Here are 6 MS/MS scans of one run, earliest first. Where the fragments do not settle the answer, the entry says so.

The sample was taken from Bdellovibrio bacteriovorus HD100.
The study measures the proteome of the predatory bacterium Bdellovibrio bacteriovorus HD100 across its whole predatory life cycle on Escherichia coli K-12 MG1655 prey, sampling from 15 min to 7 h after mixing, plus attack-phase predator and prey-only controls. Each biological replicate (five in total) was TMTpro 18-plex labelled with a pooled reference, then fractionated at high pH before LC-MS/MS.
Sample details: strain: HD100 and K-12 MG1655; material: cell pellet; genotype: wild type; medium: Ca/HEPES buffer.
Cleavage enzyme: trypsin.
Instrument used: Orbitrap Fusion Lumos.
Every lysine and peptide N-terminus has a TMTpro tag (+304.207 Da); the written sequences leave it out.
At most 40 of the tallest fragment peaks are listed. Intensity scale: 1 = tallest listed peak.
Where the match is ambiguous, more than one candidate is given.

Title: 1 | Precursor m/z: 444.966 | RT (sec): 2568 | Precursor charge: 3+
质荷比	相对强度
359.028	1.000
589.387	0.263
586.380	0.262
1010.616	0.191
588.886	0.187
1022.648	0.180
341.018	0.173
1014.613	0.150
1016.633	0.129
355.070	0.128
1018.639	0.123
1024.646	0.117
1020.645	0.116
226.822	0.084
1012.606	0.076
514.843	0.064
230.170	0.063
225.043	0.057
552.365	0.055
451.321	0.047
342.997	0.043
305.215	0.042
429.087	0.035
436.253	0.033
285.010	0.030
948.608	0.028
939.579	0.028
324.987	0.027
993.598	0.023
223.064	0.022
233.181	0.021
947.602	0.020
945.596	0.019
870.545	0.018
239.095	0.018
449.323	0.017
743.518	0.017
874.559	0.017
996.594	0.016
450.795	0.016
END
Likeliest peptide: none found

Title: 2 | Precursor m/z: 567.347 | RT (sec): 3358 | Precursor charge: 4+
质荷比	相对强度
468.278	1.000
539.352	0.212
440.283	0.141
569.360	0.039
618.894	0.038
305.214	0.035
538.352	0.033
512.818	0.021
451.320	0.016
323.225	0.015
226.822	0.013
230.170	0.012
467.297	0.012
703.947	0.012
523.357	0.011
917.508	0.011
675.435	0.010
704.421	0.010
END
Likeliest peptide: unknown

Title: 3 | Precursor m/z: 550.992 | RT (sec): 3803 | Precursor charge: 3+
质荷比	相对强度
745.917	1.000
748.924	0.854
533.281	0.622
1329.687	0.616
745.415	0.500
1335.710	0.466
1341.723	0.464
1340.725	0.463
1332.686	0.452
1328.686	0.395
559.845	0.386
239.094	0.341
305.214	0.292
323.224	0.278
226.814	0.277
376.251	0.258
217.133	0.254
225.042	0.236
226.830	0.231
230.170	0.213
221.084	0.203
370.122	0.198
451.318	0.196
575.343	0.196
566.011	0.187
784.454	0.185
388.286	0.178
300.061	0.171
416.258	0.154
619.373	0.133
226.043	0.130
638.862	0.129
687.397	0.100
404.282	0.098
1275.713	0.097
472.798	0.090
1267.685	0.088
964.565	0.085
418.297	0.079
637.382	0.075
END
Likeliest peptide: AFYKPFGGR
Certainty: 0.30
Could also be: other [0.70]
Fragment assignments: [(305.214, "whole tag"), (376.251, "b1"), (533.281, "y5"), (559.845, "b4++"), (1275.713, "y8")]

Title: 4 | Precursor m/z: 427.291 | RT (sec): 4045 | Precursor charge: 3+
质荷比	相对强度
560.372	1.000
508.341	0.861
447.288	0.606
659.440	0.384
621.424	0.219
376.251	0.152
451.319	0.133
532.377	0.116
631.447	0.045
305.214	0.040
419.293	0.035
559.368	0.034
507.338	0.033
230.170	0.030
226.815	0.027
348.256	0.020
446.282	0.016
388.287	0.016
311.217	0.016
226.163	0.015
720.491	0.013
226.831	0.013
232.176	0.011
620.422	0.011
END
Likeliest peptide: AALVLGK
Certainty: 0.95
Could also be: none close
Modified residues: only the fixed ones
Molecular formula: C47[13C]14H108N10[15N]4O14
Calculated monoisotopic mass: 1278.8521 Da
Share of listed intensity explained: 95%
Cleavages seen: 6 of 6
Fragment assignments: [(226.163, "y1++"), (305.214, "whole tag"), (311.217, "y3++"), (348.256, "a1"), (376.251, "b1"), (419.293, "a2"), (447.288, "b2"), (451.319, "y1"), (508.341, "y2"), (532.377, "a3"), (560.372, "b3"), (621.424, "y3"), (631.447, "a4"), (659.440, "b4"), (720.491, "y4")]

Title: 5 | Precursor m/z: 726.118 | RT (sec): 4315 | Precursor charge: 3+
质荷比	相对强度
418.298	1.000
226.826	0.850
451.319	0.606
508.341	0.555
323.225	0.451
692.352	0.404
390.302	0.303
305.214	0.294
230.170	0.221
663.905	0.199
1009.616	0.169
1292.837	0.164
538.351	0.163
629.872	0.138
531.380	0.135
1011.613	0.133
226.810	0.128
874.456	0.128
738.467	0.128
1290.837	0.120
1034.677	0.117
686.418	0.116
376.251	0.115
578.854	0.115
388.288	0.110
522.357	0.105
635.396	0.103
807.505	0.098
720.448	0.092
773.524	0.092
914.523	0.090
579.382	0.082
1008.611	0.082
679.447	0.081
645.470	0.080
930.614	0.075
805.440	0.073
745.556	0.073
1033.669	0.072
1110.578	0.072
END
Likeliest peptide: no peptide assigned

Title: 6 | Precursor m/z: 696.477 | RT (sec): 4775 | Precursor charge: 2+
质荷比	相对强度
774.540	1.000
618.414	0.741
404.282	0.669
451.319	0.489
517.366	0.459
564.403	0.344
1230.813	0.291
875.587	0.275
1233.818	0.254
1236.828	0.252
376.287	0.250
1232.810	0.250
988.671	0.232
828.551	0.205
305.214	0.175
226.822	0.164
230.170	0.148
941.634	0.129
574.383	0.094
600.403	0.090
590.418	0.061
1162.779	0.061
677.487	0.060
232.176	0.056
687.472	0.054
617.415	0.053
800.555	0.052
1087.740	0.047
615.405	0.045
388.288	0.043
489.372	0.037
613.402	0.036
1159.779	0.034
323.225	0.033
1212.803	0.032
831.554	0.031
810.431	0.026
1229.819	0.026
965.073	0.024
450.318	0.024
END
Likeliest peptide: VLTPILK
Certainty: 0.90
Could also be: none close
Modified residues: only the fixed ones
Molecular formula: C54[13C]14H120N10[15N]4O15
Calculated monoisotopic mass: 1390.9409 Da
Share of listed intensity explained: 72%
Cleavages seen: 6 of 6
Fragment assignments: [(305.214, "whole tag"), (376.287, "a1"), (404.282, "b1"), (451.319, "y1"), (489.372, "a2"), (517.366, "b2"), (564.403, "y2"), (590.418, "a3"), (600.403, "b3-H2O"), (618.414, "b3"), (677.487, "y3"), (687.472, "precursor-H2O++"), (774.540, "y4"), (800.555, "a5"), (828.551, "b5"), (875.587, "y5"), (941.634, "b6"), (988.671, "y6")]